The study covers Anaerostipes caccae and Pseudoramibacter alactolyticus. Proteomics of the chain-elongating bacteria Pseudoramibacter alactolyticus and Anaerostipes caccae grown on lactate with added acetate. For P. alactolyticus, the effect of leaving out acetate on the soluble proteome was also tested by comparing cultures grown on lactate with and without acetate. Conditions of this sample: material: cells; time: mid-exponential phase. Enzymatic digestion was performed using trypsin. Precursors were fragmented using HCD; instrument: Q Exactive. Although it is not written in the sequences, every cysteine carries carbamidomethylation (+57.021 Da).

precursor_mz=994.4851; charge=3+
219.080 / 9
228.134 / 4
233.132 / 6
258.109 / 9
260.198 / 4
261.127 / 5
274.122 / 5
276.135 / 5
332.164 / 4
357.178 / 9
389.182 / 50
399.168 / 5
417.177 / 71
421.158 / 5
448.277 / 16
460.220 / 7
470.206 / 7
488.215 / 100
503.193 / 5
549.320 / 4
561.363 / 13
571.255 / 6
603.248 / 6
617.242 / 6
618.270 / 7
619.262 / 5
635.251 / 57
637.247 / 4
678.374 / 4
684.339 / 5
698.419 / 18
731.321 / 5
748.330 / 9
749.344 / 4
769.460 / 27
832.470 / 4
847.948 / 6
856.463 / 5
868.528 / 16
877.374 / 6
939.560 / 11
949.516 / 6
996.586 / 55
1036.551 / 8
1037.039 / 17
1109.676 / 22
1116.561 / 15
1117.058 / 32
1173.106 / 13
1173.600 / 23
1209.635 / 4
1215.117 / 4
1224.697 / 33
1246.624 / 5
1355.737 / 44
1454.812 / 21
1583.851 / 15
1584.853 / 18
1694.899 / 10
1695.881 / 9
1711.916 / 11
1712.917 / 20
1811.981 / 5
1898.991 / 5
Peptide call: Q[Deamidated]TGFAMLCSSSVQEVMDLGAVAHLSTIK
P(correct): 0.80
Other possibilities: QTGFAMLCSSSVQEVMDLGAVAHLSTIK isolated at M+1 [0.15]
Organism: Anaerostipes caccae; Measured neutral mass: 2980.433 Da
Fragment assignments for the first candidate:
219.080 / 9 <?>
228.134 / 4 <internal VQ>
233.132 / 6 <?>
258.109 / 9 <internal QE>
260.198 / 4 <y2>
261.127 / 5 <?>
274.122 / 5 <internal LC>
276.135 / 5 <internal GFA>
332.164 / 4 <?>
357.178 / 9 <internal VQE>
389.182 / 50 <?>
399.168 / 5 <?>
417.177 / 71 <b4-H2O>
421.158 / 5 <?>
448.277 / 16 <y4>
460.220 / 7 <?>
470.206 / 7 <?>
488.215 / 100 <b5-H2O>
503.193 / 5 <?>
549.320 / 4 <?>
561.363 / 13 <y5>
571.255 / 6 <?>
603.248 / 6 <?>
617.242 / 6 <?>
618.270 / 7 <?>
619.262 / 5 <b6-H2O>
635.251 / 57 <?>
637.247 / 4 <?>
678.374 / 4 <y13 2+>
684.339 / 5 <?>
698.419 / 18 <y6>
731.321 / 5 <?>
748.330 / 9 <?>
749.344 / 4 <?>
769.460 / 27 <y7>
832.470 / 4 <?>
847.948 / 6 <y16-NH3 2+>
856.463 / 5 <y16 2+>
868.528 / 16 <y8>
877.374 / 6 <?>
939.560 / 11 <y9>
949.516 / 6 <y18 2+>
996.586 / 55 <y10>
1036.551 / 8 <y20 2+>
1037.039 / 17 <?>
1109.676 / 22 <y11>
1116.561 / 15 <y21 2+>
1117.058 / 32 <y21 2+ 13C>
1173.106 / 13 <y22 2+>
1173.600 / 23 <y22 2+ 13C>
1209.635 / 4 <?>
1215.117 / 4 <?>
1224.697 / 33 <y12>
1246.624 / 5 <?>
1355.737 / 44 <y13>
1454.812 / 21 <y14>
1583.851 / 15 <y15>
1584.853 / 18 <y15 13C>
1694.899 / 10 <y16-NH3>
1695.881 / 9 <?>
1711.916 / 11 <y16>
1712.917 / 20 <y16 13C>
1811.981 / 5 <?>
1898.991 / 5 <?>